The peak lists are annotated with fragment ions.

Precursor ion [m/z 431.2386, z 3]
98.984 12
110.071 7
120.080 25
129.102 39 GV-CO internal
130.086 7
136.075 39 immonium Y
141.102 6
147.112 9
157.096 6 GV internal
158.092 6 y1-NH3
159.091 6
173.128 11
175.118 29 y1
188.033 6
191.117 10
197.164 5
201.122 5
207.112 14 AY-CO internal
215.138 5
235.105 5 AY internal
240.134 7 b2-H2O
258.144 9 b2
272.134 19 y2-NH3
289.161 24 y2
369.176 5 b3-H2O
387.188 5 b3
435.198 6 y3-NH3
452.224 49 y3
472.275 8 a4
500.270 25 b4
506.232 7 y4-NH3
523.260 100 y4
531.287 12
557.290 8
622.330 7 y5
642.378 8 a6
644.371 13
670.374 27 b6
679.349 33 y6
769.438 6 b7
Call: KEEILGVAYNR 99%
Mods: none
Molecular formula: C57H94N16O18
Theoretical neutral mass: 1290.6932 Da
Error: +0.6 ppm
Intensity explained: 77%
Backbone bonds with an ion: 9 of 10
Order not fixed by the main ion series: K1-E2

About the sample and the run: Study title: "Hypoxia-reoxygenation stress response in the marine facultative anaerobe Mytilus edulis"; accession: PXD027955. The sample material stems from Mytilus edulis. Digestion protease: trypsin. Instrument for these spectra: Q Exactive.